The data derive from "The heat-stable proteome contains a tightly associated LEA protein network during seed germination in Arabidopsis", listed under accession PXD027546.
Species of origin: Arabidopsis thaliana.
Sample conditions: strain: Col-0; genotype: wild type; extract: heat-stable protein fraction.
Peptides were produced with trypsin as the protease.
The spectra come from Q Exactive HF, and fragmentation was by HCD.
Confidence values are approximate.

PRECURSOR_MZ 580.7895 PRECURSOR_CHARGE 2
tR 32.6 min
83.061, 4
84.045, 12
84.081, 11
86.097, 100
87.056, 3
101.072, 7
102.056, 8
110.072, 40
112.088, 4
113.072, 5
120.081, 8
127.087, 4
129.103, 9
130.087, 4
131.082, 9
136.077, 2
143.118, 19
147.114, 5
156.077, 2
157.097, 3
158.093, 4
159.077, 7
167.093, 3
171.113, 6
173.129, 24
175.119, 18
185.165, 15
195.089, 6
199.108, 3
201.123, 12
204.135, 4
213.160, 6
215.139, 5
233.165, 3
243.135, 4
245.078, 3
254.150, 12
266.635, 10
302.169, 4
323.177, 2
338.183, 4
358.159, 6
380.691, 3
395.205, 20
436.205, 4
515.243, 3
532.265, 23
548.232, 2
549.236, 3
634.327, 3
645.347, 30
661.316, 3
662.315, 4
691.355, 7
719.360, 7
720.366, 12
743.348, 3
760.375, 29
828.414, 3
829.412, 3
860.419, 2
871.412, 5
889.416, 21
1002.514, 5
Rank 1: ASLEDIHGYR, confident, 99%
Mass error: +1.9 ppm | Explained intensity: 69% | Cleavages seen: 8 of 9 | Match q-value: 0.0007 | Precursor neutral mass: 1159.564 Da | Residues whose order the peaks leave open: A1-S2
Annotation: 175.12 is y1; 338.18 is y2; 395.21 is y3; 532.27 is y4; 645.35 is y5; 323.18 is y5 2+; 760.38 is y6; 380.69 is y6 2+; 889.42 is y7; 159.08 is b2; 158.09 is y1-NH3; 743.35 is y6-NH3; 871.41 is y7-H2O; 436.21 is y7-H2O 2+; 254.15 is b3-H2O; 131.08 is a2; 167.09 is internal-HG-CO; 173.13 is internal-SL-CO; 195.09 is internal-HG; 201.12 is internal-SL; 215.14 is internal-LE-CO; 243.14 is internal-LE; 245.08 is internal-ED; 358.16 is internal-LED; 84.05 is imm E-H2O; 86.10 is imm L/I; 102.06 is imm E; 110.07 is imm H; 112.09 is imm R-NH3; 136.08 is imm Y